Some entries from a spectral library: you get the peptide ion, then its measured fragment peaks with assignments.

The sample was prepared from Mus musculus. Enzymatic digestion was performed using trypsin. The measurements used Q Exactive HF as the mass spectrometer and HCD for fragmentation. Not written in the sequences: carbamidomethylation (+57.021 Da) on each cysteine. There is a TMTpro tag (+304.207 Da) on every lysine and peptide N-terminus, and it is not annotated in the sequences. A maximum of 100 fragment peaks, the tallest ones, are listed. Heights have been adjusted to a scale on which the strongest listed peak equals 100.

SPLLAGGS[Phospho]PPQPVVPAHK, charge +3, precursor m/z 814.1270
(139.087,10)
(156.077,3)
(167.082,17)
(169.134,21) PV-CO internal
(183.149,2) PL-CO internal
(184.072,2)
(196.108,21)
(197.129,29) PV internal
(209.104,2) AH internal
(211.144,4) PL internal
(212.139,6)
(224.103,15)
(226.119,13) PQ internal
(230.170,9)
(253.130,14)
(264.134,5)
(281.124,10)
(281.161,3)
(294.693,34) y2++
(295.177,2)
(296.197,7) PVV internal
(305.161,4)
(305.214,17) cleaved tag
(306.156,6) PAH internal
(323.171,15) PPQ internal
(323.225,3)
(324.166,10)
(330.212,8) y3++
(334.151,2)
(335.204,7)
(338.182,4)
(352.162,6)
(358.237,7)
(364.252,6) a1
(369.733,2)
(374.236,5)
(378.738,27) y4++
(388.288,14)
(391.243,3)
(392.193,5)
(392.246,53) b1
(395.204,2)
(422.240,4) PQPV internal
(422.266,4)
(427.299,4)
(428.273,6) y5++
(437.251,2)
(449.215,3)
(450.316,3)
(451.320,61) y1
(465.246,4)
(491.298,4)
(506.236,4)
(510.812,4)
(519.293,8) PPQPV internal
(519.316,3)
(519.817,43)
(521.308,3) PQPVV internal
(524.810,2)
(526.333,7) y7++
(527.307,3)
(533.815,17)
(570.369,3) y2-H2O
(574.389,12) a3
(577.274,3)
(581.849,4) y8-NH3++
(587.377,2)
(588.379,44) y2
(590.366,4) y8++
(590.854,21)
(601.349,7) PVVPAH internal
(601.381,2)
(602.383,52) b3
(618.361,7) PPQPVV internal
(646.370,11)
(659.417,12) y3
(669.401,4)
(675.383,3)
(687.415,9) y10++
(687.472,10) a4
(691.340,2)
(714.464,2)
(715.468,54) b4
(738.460,6) y4-H2O
(755.467,6)
(756.469,100) y4
(758.510,3) a5
(786.505,51) b5
(843.527,27) b6
(855.538,12) y5
(900.494,3)
(900.548,3) b7
(969.569,24) b8-H3PO4
(987.582,3)
(1051.658,18) y7
(1066.622,9) b9-H3PO4
(1162.693,3) y8-NH3
(1180.700,2)
(1276.769,4) y9
(1291.732,6) b11-H3PO4
P(correct): 0.99